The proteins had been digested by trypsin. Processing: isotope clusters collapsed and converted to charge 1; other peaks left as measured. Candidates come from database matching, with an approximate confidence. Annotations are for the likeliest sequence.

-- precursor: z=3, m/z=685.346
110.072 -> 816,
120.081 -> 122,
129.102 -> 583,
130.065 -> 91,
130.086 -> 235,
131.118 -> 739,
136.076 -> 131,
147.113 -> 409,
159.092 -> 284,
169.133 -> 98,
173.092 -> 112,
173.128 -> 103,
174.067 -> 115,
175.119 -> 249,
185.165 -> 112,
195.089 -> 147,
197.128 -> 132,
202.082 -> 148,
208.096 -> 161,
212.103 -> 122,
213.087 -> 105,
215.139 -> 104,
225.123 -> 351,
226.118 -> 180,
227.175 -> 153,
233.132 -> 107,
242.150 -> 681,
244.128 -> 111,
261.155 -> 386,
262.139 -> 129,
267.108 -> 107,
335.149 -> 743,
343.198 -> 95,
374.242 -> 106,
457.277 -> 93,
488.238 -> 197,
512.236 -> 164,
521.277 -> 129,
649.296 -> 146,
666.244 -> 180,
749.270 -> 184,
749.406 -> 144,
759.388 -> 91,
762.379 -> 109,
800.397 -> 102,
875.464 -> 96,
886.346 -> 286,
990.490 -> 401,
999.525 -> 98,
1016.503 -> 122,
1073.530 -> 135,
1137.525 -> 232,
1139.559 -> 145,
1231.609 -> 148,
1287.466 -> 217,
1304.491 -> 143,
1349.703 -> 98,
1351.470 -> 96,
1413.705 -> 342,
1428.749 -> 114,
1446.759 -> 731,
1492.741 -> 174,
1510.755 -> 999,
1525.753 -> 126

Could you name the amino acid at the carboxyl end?
It is lysine (K).

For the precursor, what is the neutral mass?
The neutral mass is 2053.016 Da, from (m/z − 1.00728) × 3.

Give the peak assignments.
147.11  y1
261.16  y2
374.24  y3
521.28  y4
999.53  y8
1413.71  y12
1510.76  y13
242.15  b2
343.20  b3
129.10  y1-H2O
130.09  y1-NH3
244.13  y2-NH3
457.28  y4-CH4SO
1349.70  y12-CH4SO
1446.76  y13-CH4SO
1492.74  y13-H2O
225.12  b2-NH3
512.24  int. PPTTD
649.30  int. PPTTDH
110.07  immonium H

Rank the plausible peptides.
LQTSNPPTTDHIIDM[Oxidation]INK
Estimated probability: 99%

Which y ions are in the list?
y1, y2, y3, y4, y8, y12 and y13.